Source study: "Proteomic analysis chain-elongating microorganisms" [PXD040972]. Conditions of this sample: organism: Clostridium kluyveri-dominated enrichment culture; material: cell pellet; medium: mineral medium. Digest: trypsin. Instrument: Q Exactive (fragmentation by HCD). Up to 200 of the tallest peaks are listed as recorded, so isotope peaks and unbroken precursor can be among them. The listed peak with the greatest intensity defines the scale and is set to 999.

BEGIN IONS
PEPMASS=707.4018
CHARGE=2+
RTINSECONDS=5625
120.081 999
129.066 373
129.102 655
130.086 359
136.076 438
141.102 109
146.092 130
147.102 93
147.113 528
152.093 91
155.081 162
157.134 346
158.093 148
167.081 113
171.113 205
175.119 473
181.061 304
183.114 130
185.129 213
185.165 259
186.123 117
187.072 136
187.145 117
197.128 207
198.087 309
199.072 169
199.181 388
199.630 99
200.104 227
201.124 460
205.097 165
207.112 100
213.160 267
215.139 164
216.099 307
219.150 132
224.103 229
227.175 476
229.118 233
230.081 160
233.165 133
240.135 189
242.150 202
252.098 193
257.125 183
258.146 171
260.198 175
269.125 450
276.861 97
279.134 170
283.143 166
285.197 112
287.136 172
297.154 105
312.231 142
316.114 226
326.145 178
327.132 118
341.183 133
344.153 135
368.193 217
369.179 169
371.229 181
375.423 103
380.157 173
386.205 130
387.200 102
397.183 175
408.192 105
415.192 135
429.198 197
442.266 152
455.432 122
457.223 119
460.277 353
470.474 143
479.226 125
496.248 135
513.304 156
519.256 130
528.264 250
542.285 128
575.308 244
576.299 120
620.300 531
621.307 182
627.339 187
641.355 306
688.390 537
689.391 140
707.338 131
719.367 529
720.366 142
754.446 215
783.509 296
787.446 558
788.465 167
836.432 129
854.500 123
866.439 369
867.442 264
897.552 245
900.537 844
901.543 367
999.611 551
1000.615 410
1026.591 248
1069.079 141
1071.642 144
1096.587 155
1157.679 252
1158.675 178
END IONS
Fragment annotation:
m/z 129.07: b2
m/z 129.10: y1-H2O
m/z 130.09: y1-NH3
m/z 147.11: y1
m/z 240.14: internal-SAV-H2O
m/z 257.13: b3
m/z 258.15: internal-SAV
m/z 260.20: y2
m/z 269.13: internal-AQS-H2O
m/z 287.14: internal-AQS
m/z 312.23: internal-VLV
m/z 316.11: internal-DEA
m/z 326.15: b4-H2O
m/z 327.13: b4-NH3
m/z 344.15: b4
m/z 371.23: internal-SAVL
m/z 386.21: internal-QSAV
m/z 387.20: a5
m/z 397.18: b5-H2O
m/z 415.19: b5
m/z 429.20: internal-IDEA
m/z 442.27: y4-H2O
m/z 460.28: y4
m/z 496.25: b6-H2O
m/z 575.31: y5
m/z 627.34: b7
m/z 688.39: y6
m/z 689.39: y6 iso1
m/z 787.45: y7
m/z 900.54: y8
m/z 901.54: y8 iso1
m/z 999.61: y9
m/z 1000.62: y9 iso1
m/z 1157.68: y11
m/z 1158.68: y11 iso1
Peptide: GAQSAVLVIDEAIK
Estimated confidence: almost certain, 99%
Calculated mass: 1412.7875 Da
Explained intensity: 38%
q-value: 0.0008
Observed mass: 1412.789 Da
Stretches of unproven order: G1-A2, E11-A12